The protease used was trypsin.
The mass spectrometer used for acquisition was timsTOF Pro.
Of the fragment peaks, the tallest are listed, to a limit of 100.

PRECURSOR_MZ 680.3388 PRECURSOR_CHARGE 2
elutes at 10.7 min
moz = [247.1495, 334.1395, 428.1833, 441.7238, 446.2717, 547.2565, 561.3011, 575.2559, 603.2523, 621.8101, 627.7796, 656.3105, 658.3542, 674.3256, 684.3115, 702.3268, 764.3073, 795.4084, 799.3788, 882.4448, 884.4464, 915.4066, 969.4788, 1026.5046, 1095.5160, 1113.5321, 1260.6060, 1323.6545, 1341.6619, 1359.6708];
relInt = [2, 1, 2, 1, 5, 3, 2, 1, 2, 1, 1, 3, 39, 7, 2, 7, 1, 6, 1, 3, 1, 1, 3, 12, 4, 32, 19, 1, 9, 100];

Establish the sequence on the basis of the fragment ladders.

With a charge of 2+, the precursor at m/z 680.3388 amounts to 1358.663 Da as a neutral molecule.

y ladder, starting at 19.018 for water plus a proton, read from the C-terminus:
y? 446.2717: +427.2539 = residues not identified by this step
y? 561.3011: +115.0294 = D
y? 658.3542: +97.0531 = P
y? 795.4084: +137.0542 = H
y? 882.4448: +87.0364 = S
y? 969.4788: +87.0340 = S
y? 1026.5046: +57.0258 = G
y? 1113.5321: +87.0275 = S
y? 1260.6060: +147.0739 = F
Between the last y ion and the whole peptide (MH+): 99.06 = V

b ions in order from the N-terminus, measured from a proton (1.007):
b? 702.3268: +701.3195 = residues not identified by this step
b? 799.3788: +97.0520 = P

Sequence with mass gaps: VFSGSSHPD(427.2539 Da).

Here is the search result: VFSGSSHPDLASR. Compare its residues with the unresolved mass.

LASR accounts for the 427.2539 gap (calc. 427.254).
The whole peptide comes to 1358.658 Da, against 1358.663 measured.

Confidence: confident
Fragment ions: 441.72 y8++, 446.27 y4, 547.26 b6-H2O, 561.30 y5, 658.35 y6, 674.33 a7, 684.31 b7-H2O, 702.33 b7, 795.41 y7, 799.38 b8, 882.44 y8, 969.48 y9, 1026.50 y10, 1095.52 y11-H2O, 1113.53 y11, 1260.61 y12, 1359.67 p